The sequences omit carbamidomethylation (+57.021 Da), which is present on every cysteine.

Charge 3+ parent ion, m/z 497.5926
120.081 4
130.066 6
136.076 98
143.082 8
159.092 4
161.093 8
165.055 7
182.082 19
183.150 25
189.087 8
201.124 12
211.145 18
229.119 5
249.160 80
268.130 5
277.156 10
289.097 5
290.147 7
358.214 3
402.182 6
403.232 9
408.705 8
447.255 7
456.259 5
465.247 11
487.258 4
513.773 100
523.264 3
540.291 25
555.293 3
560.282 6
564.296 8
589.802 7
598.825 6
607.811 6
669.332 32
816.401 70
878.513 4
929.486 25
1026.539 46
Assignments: 120.081 is immonium F, 136.076 is immonium Y, 161.093 is internal-ST-28, 183.150 is internal-PL-28, 189.087 is internal-ST, 201.124 is internal-IS, 211.145 is internal-PL, 249.160 is a2, 277.156 is b2, 290.147 is y2, 358.214 is internal-PLF, 403.232 is y3, 408.705 is y6^2, 465.247 is y7^2, 487.258 is internal-PLFE, 513.773 is y8^2, 523.264 is y4-17, 540.291 is y4, 555.293 is y9-18^2, 564.296 is y9^2, 607.811 is y10^2, 669.332 is y5, 816.401 is y6, 929.486 is y7, 1026.539 is y8
Putative peptide: YISTPLFEHIRD
Assignment confidence: near certain, 99%
Modifications: none
Calculated mass: 1489.7565 Da
Bonds covered: 9 of 11
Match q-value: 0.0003
Measured neutral mass: 1489.756 Da
Stretches of unproven order: Y1-I2, R11-D12

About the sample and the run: Digested with trypsin. The spectra come from Q Exactive, and fragmentation was by HCD.